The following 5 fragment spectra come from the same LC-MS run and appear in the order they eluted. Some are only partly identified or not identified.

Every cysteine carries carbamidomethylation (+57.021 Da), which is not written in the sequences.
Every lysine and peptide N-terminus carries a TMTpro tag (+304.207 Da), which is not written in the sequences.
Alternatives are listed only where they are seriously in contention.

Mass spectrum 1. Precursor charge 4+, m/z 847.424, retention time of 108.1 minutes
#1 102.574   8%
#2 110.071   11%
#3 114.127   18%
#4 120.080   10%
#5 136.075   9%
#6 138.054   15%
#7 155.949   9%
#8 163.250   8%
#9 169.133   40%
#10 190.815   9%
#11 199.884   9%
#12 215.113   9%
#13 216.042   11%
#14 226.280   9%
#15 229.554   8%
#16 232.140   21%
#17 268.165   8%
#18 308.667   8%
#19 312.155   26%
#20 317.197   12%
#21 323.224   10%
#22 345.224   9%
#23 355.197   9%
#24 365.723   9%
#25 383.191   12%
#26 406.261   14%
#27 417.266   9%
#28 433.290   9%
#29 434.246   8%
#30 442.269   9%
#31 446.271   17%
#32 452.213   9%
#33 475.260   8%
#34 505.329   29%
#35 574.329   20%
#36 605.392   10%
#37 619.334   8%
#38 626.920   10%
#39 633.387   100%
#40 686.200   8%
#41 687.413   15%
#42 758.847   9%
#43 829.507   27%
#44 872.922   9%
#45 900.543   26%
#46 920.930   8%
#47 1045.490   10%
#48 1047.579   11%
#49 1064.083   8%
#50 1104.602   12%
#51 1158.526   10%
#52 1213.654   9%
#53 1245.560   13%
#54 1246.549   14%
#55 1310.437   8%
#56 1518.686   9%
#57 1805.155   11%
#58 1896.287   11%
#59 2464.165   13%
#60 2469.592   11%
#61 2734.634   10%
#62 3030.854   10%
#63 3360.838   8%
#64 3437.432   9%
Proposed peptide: TVQPVAM[+15.9949]GPDGLPVDASSVSNNY[+79.9663]IQTLGR (prob. 99%)
PTMs: oxidation on M7 and phosphorylation on Y23; Calculated mass: 3385.6550 Da; Bond coverage: 15 of 28
Peaks accounted for:
#1 102.574   8% = ?
#2 110.071   11% = ?
#3 114.127   18% = ?
#4 120.080   10% = ?
#5 136.075   9% = immonium Y
#6 138.054   15% = ?
#7 155.949   9% = ?
#8 163.250   8% = ?
#9 169.133   40% = ?
#10 190.815   9% = ?
#11 199.884   9% = ?
#12 215.113   9% = y(2)-NH3
#13 216.042   11% = immonium Y(ph)
#14 226.280   9% = ?
#15 229.554   8% = ?
#16 232.140   21% = y(2)
#17 268.165   8% = internal-PVA
#18 308.667   8% = ?
#19 312.155   26% = internal-PVD
#20 317.197   12% = ?
#21 323.224   10% = ?
#22 345.224   9% = y(3)
#23 355.197   9% = ?
#24 365.723   9% = ?
#25 383.191   12% = internal-PDGL
#26 406.261   14% = b(1)
#27 417.266   9% = ?
#28 433.290   9% = ?
#29 434.246   8% = ?
#30 442.269   9% = ?
#31 446.271   17% = y(4)
#32 452.213   9% = ?
#33 475.260   8% = ?
#34 505.329   29% = b(2)
#35 574.329   20% = y(5)
#36 605.392   10% = a(3)
#37 619.334   8% = ?
#38 626.920   10% = ?
#39 633.387   100% = b(3)
#40 686.200   8% = ?
#41 687.413   15% = y(6)
#42 758.847   9% = ?
#43 829.507   27% = b(5)
#44 872.922   9% = ?
#45 900.543   26% = b(6)
#46 920.930   8% = ?
#47 1045.490   10% = ?
#48 1047.579   11% = b(7)
#49 1064.083   8% = ?
#50 1104.602   12% = b(8)
#51 1158.526   10% = y(9)
#52 1213.654   9% = ?
#53 1245.560   13% = y(10)
#54 1246.549   14% = ?
#55 1310.437   8% = ?
#56 1518.686   9% = y(13)
#57 1805.155   11% = ?
#58 1896.287   11% = ?
#59 2464.165   13% = ?
#60 2469.592   11% = ?
#61 2734.634   10% = ?
#62 3030.854   10% = ?
#63 3360.838   8% = ?
#64 3437.432   9% = ?

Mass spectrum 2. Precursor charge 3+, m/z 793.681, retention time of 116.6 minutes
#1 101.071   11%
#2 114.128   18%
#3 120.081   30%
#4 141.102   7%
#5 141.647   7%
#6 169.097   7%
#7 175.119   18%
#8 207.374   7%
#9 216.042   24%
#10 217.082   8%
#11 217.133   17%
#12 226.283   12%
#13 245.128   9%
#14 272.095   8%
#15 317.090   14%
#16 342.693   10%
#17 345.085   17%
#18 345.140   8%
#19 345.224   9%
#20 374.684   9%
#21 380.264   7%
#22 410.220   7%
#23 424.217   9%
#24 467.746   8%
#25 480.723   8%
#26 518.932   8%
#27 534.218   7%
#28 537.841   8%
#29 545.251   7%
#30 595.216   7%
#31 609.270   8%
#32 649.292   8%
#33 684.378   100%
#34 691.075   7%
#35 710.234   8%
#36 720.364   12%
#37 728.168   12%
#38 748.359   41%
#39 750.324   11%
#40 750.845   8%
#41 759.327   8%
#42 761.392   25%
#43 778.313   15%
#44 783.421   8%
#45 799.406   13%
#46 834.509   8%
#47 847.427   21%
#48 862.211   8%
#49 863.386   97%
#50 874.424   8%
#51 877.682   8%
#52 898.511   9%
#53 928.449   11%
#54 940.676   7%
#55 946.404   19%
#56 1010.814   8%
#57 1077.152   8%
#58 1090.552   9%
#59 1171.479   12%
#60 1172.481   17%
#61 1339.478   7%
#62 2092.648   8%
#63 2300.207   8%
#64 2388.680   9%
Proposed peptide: TY[+79.9663]VDPFTY[+79.9663]EDPNQAVR (prob. 98%)
PTMs: phosphorylation on Y2 and phosphorylation on Y8; Calculated mass: 2378.0194 Da; Bond coverage: 9 of 15
Peaks accounted for:
#1 101.071   11% = immonium Q
#2 114.128   18% = ?
#3 120.081   30% = immonium F
#4 141.102   7% = ?
#5 141.647   7% = ?
#6 169.097   7% = ?
#7 175.119   18% = y(1)
#8 207.374   7% = ?
#9 216.042   24% = immonium Y(ph)
#10 217.082   8% = ?
#11 217.133   17% = internal-PF-CO
#12 226.283   12% = ?
#13 245.128   9% = internal-PF
#14 272.095   8% = ?
#15 317.090   14% = internal-TY[+79.9663]-CO
#16 342.693   10% = y(6)^2+
#17 345.085   17% = internal-TY[+79.9663]
#18 345.140   8% = ?
#19 345.224   9% = y(3)
#20 374.684   9% = ?
#21 380.264   7% = ?
#22 410.220   7% = ?
#23 424.217   9% = ?
#24 467.746   8% = ?
#25 480.723   8% = ?
#26 518.932   8% = ?
#27 534.218   7% = ?
#28 537.841   8% = ?
#29 545.251   7% = ?
#30 595.216   7% = ?
#31 609.270   8% = ?
#32 649.292   8% = b(2)
#33 684.378   100% = y(6)
#34 691.075   7% = ?
#35 710.234   8% = ?
#36 720.364   12% = a(3)
#37 728.168   12% = ?
#38 748.359   41% = b(3)
#39 750.324   11% = ?
#40 750.845   8% = ?
#41 759.327   8% = ?
#42 761.392   25% = ?
#43 778.313   15% = ?
#44 783.421   8% = ?
#45 799.406   13% = y(7)
#46 834.509   8% = ?
#47 847.427   21% = ?
#48 862.211   8% = ?
#49 863.386   97% = b(4)
#50 874.424   8% = ?
#51 877.682   8% = ?
#52 898.511   9% = ?
#53 928.449   11% = y(8)
#54 940.676   7% = ?
#55 946.404   19% = ?
#56 1010.814   8% = ?
#57 1077.152   8% = ?
#58 1090.552   9% = ?
#59 1171.479   12% = y(9)
#60 1172.481   17% = y(9) iso1
#61 1339.478   7% = ?
#62 2092.648   8% = ?
#63 2300.207   8% = ?
#64 2388.680   9% = ?

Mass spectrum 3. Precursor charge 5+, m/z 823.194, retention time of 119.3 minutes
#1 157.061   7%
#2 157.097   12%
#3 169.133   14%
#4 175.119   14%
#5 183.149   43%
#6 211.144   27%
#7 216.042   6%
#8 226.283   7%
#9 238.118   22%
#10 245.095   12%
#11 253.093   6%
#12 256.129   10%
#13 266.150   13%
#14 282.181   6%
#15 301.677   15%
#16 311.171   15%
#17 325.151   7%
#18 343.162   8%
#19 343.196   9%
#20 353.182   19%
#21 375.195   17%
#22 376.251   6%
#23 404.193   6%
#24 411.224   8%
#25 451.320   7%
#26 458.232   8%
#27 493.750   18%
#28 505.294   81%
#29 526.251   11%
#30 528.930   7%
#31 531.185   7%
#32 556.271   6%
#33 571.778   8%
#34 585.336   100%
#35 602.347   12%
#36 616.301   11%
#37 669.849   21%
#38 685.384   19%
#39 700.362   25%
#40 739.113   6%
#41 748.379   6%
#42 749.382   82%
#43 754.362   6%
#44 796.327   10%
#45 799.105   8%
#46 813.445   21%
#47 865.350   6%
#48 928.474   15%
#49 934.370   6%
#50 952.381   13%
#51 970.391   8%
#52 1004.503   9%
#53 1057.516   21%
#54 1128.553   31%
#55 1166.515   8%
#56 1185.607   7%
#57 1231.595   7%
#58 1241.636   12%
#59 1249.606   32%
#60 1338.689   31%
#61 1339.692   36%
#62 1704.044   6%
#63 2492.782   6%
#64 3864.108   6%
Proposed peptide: AEPM[+15.9949]PSASSAPPASSLY[+79.9663]SSPVNSSAPLAEDIDPELAR (prob. 40%); AEPM[+15.9949]PSASSAPPASSLYSS[+79.9663]PVNSSAPLAEDIDPELAR (prob. 15%); AEPM[+15.9949]PS[+79.9663]ASSAPPASSLYSSPVNSSAPLAEDIDPELAR (prob. 10%)
The site of the modification is ambiguous.
Peaks accounted for, taking the likeliest candidate:
#1 157.061   7% = ?
#2 157.097   12% = ?
#3 169.133   14% = ?
#4 175.119   14% = y(1)
#5 183.149   43% = internal-PL-CO
#6 211.144   27% = internal-PL
#7 216.042   6% = immonium Y(ph)
#8 226.283   7% = ?
#9 238.118   22% = internal-PSA-H2O
#10 245.095   12% = internal-PM[+15.9949]
#11 253.093   6% = ?
#12 256.129   10% = internal-PSA
#13 266.150   13% = internal-APP
#14 282.181   6% = internal-APL
#15 301.677   15% = ?
#16 311.171   15% = internal-PVN
#17 325.151   7% = ?
#18 343.162   8% = internal-PSAS
#19 343.196   9% = ?
#20 353.182   19% = internal-SAPP
#21 375.195   17% = ?
#22 376.251   6% = b(1)
#23 404.193   6% = ?
#24 411.224   8% = internal-PLAE
#25 451.320   7% = ?
#26 458.232   8% = ?
#27 493.750   18% = ?
#28 505.294   81% = b(2)
#29 526.251   11% = internal-PLAED
#30 528.930   7% = ?
#31 531.185   7% = internal-SSLY[+79.9663]
#32 556.271   6% = y(10)-NH3^2+
#33 571.778   8% = ?
#34 585.336   100% = y(5)
#35 602.347   12% = b(3)
#36 616.301   11% = ?
#37 669.849   21% = y(12)^2+
#38 685.384   19% = b(4)-CH4SO
#39 700.362   25% = y(6)
#40 739.113   6% = ?
#41 748.379   6% = ?
#42 749.382   82% = b(4)
#43 754.362   6% = ?
#44 796.327   10% = ?
#45 799.105   8% = ?
#46 813.445   21% = y(7)
#47 865.350   6% = ?
#48 928.474   15% = y(8)
#49 934.370   6% = ?
#50 952.381   13% = ?
#51 970.391   8% = ?
#52 1004.503   9% = b(7)
#53 1057.516   21% = y(9)
#54 1128.553   31% = y(10)
#55 1166.515   8% = ?
#56 1185.607   7% = b(10)-CH4SO
#57 1231.595   7% = b(10)-H2O
#58 1241.636   12% = y(11)
#59 1249.606   32% = b(10)
#60 1338.689   31% = y(12)
#61 1339.692   36% = y(12) iso1
#62 1704.044   6% = ?
#63 2492.782   6% = ?
#64 3864.108   6% = ?

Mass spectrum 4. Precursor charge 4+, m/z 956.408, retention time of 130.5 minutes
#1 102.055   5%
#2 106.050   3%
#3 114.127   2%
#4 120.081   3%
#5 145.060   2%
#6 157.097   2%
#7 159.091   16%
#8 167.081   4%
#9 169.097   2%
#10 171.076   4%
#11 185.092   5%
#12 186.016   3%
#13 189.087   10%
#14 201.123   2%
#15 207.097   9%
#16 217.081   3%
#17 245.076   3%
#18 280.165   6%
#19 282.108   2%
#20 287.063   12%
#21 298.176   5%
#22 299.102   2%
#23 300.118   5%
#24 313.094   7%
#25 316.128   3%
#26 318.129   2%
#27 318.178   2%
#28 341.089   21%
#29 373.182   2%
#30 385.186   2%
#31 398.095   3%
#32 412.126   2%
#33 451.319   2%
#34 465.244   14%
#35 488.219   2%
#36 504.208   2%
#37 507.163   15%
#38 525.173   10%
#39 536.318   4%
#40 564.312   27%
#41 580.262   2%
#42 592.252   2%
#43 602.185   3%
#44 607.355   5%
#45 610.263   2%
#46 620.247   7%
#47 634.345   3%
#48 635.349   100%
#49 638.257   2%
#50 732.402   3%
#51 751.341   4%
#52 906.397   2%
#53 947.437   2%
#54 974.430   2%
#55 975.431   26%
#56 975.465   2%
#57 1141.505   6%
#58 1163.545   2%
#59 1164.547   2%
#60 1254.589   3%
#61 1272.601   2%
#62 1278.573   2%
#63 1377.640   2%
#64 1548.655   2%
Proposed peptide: CVAPY[+79.9663]PSLLSSEDNADDEVDTRPASFWETS[+79.9663] (prob. 70%); CVAPY[+79.9663]PSLLSSEDNADDEVDTRPASFWET[+79.9663]S (prob. 15%)
The site of the modification is ambiguous.
Peaks accounted for, taking the likeliest candidate:
#1 102.055   5% = immonium E
#2 106.050   3% = ?
#3 114.127   2% = ?
#4 120.081   3% = immonium F
#5 145.060   2% = ?
#6 157.097   2% = internal-PS-CO
#7 159.091   16% = immonium W
#8 167.081   4% = internal-PS-H2O
#9 169.097   2% = internal-AP
#10 171.076   4% = ?
#11 185.092   5% = internal-PS
#12 186.016   3% = y(1)
#13 189.087   10% = y(2)-H3PO4
#14 201.123   2% = internal-SL
#15 207.097   9% = ?
#16 217.081   3% = internal-SE
#17 245.076   3% = internal-ED
#18 280.165   6% = internal-PSL-H2O
#19 282.108   2% = ?
#20 287.063   12% = y(2)
#21 298.176   5% = internal-PSL
#22 299.102   2% = ?
#23 300.118   5% = ?
#24 313.094   7% = internal-PY[+79.9663]-CO
#25 316.128   3% = internal-WE
#26 318.129   2% = y(3)-H3PO4
#27 318.178   2% = ?
#28 341.089   21% = internal-PY[+79.9663]
#29 373.182   2% = internal-DTR
#30 385.186   2% = ?
#31 398.095   3% = y(3)-H2O
#32 412.126   2% = internal-APY[+79.9663]
#33 451.319   2% = ?
#34 465.244   14% = b(1)
#35 488.219   2% = ?
#36 504.208   2% = y(4)-H3PO4
#37 507.163   15% = ?
#38 525.173   10% = internal-PY[+79.9663]PS
#39 536.318   4% = a(2)
#40 564.312   27% = b(2)
#41 580.262   2% = ?
#42 592.252   2% = ?
#43 602.185   3% = y(4)
#44 607.355   5% = a(3)
#45 610.263   2% = ?
#46 620.247   7% = ?
#47 634.345   3% = ?
#48 635.349   100% = b(3)
#49 638.257   2% = internal-PY[+79.9663]PSL
#50 732.402   3% = b(4)
#51 751.341   4% = internal-PY[+79.9663]PSLL
#52 906.397   2% = y(8)-H3PO4
#53 947.437   2% = a(5)
#54 974.430   2% = ?
#55 975.431   26% = b(5)
#56 975.465   2% = ?
#57 1141.505   6% = b(7)-H2O
#58 1163.545   2% = y(10)-H3PO4
#59 1164.547   2% = y(10)-H3PO4 iso1
#60 1254.589   3% = b(8)-H2O
#61 1272.601   2% = b(8)
#62 1278.573   2% = y(11)-H3PO4
#63 1377.640   2% = y(12)-H3PO4
#64 1548.655   2% = ?

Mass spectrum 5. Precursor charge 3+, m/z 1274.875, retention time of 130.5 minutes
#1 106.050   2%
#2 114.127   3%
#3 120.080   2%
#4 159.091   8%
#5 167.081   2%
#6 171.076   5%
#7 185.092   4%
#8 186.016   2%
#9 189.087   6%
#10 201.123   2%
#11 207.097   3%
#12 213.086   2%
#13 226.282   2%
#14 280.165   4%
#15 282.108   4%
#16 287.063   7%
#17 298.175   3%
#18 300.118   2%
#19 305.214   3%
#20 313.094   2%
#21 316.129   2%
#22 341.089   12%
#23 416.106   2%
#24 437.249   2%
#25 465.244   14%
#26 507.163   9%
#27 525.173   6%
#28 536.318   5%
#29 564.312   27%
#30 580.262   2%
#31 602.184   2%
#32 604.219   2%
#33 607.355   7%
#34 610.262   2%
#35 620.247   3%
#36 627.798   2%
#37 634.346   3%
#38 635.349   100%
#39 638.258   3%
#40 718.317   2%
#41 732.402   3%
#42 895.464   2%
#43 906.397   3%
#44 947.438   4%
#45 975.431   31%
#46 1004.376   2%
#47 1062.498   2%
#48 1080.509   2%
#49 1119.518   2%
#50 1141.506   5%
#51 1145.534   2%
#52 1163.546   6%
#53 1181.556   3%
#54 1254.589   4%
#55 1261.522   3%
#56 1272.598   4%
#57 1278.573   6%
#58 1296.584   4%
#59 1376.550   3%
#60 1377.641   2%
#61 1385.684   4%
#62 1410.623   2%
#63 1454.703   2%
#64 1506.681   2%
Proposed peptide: CVAPY[+79.9663]PSLLSSEDNADDEVDTRPASFWETS[+79.9663] (prob. 90%); CVAPY[+79.9663]PSLLSSEDNADDEVDTRPASFWET[+79.9663]S (prob. 5%)
The site of the modification is ambiguous.
PTMs: phosphorylation on Y5 and phosphorylation on S30; Calculated mass: 3821.6018 Da; Bond coverage: 14 of 29
Peaks accounted for, taking the likeliest candidate:
#1 106.050   2% = ?
#2 114.127   3% = ?
#3 120.080   2% = immonium F
#4 159.091   8% = immonium W
#5 167.081   2% = internal-PS-H2O
#6 171.076   5% = ?
#7 185.092   4% = internal-PS
#8 186.016   2% = y(1)
#9 189.087   6% = y(2)-H3PO4
#10 201.123   2% = internal-SL
#11 207.097   3% = ?
#12 213.086   2% = ?
#13 226.282   2% = ?
#14 280.165   4% = internal-PSL-H2O
#15 282.108   4% = ?
#16 287.063   7% = y(2)
#17 298.175   3% = internal-PSL
#18 300.118   2% = ?
#19 305.214   3% = cleaved tag
#20 313.094   2% = internal-PY[+79.9663]-CO
#21 316.129   2% = internal-WE
#22 341.089   12% = internal-PY[+79.9663]
#23 416.106   2% = y(3)
#24 437.249   2% = a(1)
#25 465.244   14% = b(1)
#26 507.163   9% = ?
#27 525.173   6% = internal-PY[+79.9663]PS
#28 536.318   5% = a(2)
#29 564.312   27% = b(2)
#30 580.262   2% = ?
#31 602.184   2% = y(4)
#32 604.219   2% = ?
#33 607.355   7% = a(3)
#34 610.262   2% = ?
#35 620.247   3% = ?
#36 627.798   2% = ?
#37 634.346   3% = ?
#38 635.349   100% = b(3)
#39 638.258   3% = internal-PY[+79.9663]PSL
#40 718.317   2% = internal-PASFWE
#41 732.402   3% = b(4)
#42 895.464   2% = ?
#43 906.397   3% = y(8)-H3PO4
#44 947.438   4% = a(5)
#45 975.431   31% = b(5)
#46 1004.376   2% = y(8)
#47 1062.498   2% = y(9)-H3PO4
#48 1080.509   2% = ?
#49 1119.518   2% = ?
#50 1141.506   5% = b(7)-H2O
#51 1145.534   2% = ?
#52 1163.546   6% = y(10)-H3PO4
#53 1181.556   3% = ?
#54 1254.589   4% = b(8)-H2O
#55 1261.522   3% = y(10)
#56 1272.598   4% = b(8)
#57 1278.573   6% = y(11)-H3PO4
#58 1296.584   4% = ?
#59 1376.550   3% = y(11)
#60 1377.641   2% = y(12)-H3PO4
#61 1385.684   4% = b(9)
#62 1410.623   2% = ?
#63 1454.703   2% = b(10)-H2O
#64 1506.681   2% = y(13)-H3PO4

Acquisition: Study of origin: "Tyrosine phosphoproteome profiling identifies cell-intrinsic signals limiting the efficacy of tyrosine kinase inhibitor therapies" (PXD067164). The sample analysed here came from Homo sapiens. Sample details: material: cultured cancer cells; medium: RPMI-1640 with 10% FBS; extract: phosphotyrosine peptide immunoprecipitation then Fe-NTA enrichment. Protease for the digest: trypsin. For these measurements the instrument was Orbitrap Exploris 480 and fragmentation was done by HCD.